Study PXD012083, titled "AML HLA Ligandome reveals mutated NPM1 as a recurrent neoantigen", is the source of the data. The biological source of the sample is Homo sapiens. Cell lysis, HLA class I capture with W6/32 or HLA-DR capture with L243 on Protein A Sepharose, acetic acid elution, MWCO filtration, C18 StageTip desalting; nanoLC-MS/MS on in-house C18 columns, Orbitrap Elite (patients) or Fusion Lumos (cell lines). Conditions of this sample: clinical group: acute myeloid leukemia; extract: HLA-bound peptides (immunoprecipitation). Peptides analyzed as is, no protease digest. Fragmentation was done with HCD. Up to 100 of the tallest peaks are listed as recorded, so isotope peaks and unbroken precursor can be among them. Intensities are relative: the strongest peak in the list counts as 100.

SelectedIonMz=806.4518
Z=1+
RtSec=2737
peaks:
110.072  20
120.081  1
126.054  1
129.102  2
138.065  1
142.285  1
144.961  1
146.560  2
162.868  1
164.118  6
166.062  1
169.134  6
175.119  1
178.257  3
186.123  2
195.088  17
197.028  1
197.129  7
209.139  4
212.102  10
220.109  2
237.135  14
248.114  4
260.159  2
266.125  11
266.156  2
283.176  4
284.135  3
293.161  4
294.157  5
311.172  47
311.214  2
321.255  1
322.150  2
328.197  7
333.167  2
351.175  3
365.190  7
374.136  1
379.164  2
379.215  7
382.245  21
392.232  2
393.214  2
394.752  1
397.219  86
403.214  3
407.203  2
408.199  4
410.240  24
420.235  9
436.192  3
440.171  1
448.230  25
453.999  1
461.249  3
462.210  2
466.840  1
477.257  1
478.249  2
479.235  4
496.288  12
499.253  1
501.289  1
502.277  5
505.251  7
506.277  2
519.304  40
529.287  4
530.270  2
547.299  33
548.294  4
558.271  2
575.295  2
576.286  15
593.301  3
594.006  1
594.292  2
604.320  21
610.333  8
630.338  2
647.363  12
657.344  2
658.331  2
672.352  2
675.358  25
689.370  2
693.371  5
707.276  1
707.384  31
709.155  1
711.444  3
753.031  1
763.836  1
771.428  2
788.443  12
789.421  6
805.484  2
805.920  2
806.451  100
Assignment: VPNVHGAL
Estimated confidence: firm
Calculated monoisotopic mass: 805.4446 Da
Intensity explained: 83%
Cleavages seen: 7 of 7
Observed mass: 805.445 Da
Peaks accounted for:
| m/z | ion |
|---|---|
| 260.159 | y3 |
| 397.219 | y4 |
| 496.288 | y5 |
| 610.333 | y6 |
| 707.384 | y7 |
| 197.129 | b2 |
| 311.172 | b3 |
| 410.240 | b4 |
| 547.299 | b5 |
| 604.320 | b6 |
| 675.358 | b7 |
| 593.301 | y6-NH3 |
| 392.232 | b4-H2O |
| 393.214 | b4-NH3 |
| 529.287 | b5-H2O |
| 530.270 | b5-NH3 |
| 657.344 | b7-H2O |
| 658.331 | b7-NH3 |
| 169.134 | a2 |
| 283.176 | a3 |
| 382.245 | a4 |
| 519.304 | a5 |
| 647.363 | a7 |
| 788.443 | precursor-H2O |
| 789.421 | precursor-NH3 |
| 806.451 | precursor |
| 195.088 | int(HG) |
| 209.139 | int(VH-CO) |
| 212.102 | int(PN) |
| 237.135 | int(VH) |
| 266.125 | int(HGA) |
| 294.157 | int(VHG) |
| 351.175 | int(NVH) |
| 365.190 | int(VHGA) |
| 408.199 | int(NVHG) |
| 448.230 | int(PNVH) |
| 505.251 | int(PNVHG) |
| 576.286 | int(PNVHGA) |
| 110.072 | imm H |